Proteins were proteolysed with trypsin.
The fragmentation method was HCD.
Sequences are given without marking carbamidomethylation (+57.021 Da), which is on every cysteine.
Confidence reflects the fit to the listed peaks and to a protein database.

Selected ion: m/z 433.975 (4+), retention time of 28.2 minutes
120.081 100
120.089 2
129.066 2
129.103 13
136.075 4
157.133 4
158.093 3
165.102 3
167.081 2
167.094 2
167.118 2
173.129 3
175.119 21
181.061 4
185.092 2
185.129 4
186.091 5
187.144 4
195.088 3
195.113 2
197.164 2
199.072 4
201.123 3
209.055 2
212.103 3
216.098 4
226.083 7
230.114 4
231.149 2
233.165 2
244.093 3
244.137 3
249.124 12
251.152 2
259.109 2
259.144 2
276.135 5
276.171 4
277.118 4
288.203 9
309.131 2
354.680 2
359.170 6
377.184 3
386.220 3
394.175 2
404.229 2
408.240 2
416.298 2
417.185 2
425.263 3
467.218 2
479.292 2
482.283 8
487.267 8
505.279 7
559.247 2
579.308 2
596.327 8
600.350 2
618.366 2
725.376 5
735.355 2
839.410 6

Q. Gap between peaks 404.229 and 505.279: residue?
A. The observed gap, 101.050, agrees with the residue mass of threonine (T), 101.048.

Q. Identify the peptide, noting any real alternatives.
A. KFQTLFENENGHIR (very strong, 99%)

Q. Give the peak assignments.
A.
120.08 immonium F
158.09 y1-NH3
167.09 internal GH-CO
175.12 y1
195.09 internal GH
212.10 internal QT-H2O
216.10 internal EN-CO
226.08 internal EN-H2O
230.11 internal QT
244.09 internal EN
244.14 b4-H2O²⁺
249.12 internal FE-CO
251.15 internal HI
259.11 internal FE-H2O
259.14 b2-NH3
276.14 internal FQ
276.17 b2
277.12 internal FE
288.20 y2
309.13 internal NGH
354.68 y6-NH3²⁺
359.17 internal FQT-H2O
377.18 internal FQT
386.22 b3-H2O
404.23 b3
408.24 y3-NH3
425.26 y3
482.28 y4
487.27 b4-H2O
505.28 b4
579.31 y5-NH3
596.33 y5
600.35 b5-H2O
618.37 b5
725.38 y6
839.41 y7